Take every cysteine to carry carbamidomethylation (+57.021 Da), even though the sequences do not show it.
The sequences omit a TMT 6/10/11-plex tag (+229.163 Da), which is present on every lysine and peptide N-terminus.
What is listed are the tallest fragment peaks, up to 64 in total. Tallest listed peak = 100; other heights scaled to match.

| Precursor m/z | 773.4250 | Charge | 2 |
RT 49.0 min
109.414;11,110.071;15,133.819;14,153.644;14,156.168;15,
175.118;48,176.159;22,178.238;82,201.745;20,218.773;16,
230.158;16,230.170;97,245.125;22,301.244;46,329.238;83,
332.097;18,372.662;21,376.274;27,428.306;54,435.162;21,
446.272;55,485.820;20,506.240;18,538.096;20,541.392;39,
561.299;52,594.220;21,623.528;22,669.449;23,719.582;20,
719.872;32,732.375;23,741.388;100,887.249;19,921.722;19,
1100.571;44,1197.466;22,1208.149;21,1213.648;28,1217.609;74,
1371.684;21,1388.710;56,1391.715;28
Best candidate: VVIQSNDDIASR
Assignment confidence: very high, 99%
Mods: only the fixed ones | Chemical formula: C62[13C]4H113N18[15N]O23 | Theoretical neutral mass: 1544.8361 Da | Share of listed intensity explained: 44% | Protein match: ubiquitinyl hydrolase 1 (USP9X, A0ABI7VT63) | Species: Felis catus | Order not fixed by the main ion series: S5-D7, I9-S11
Ions assigned: 230.170 -> intact tag, 329.238 -> b1, 1217.609 -> y11, 446.272 -> y4, 428.306 -> b2, 561.299 -> y5, 175.118 -> y1, 301.244 -> a1, 1100.571 -> b8, 541.392 -> b3, 669.449 -> b4, 245.125 -> y2-NH3

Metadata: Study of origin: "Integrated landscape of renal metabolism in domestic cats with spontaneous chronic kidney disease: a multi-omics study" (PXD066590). The sample was sourced from Felis catus. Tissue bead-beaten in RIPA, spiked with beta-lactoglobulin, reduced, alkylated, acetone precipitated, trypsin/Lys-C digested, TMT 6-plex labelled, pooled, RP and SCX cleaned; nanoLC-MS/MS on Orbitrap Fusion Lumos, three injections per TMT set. Conditions of this sample: material: kidney cortex. The proteins were cleaved with trypsin. Acquired on Orbitrap Fusion Lumos.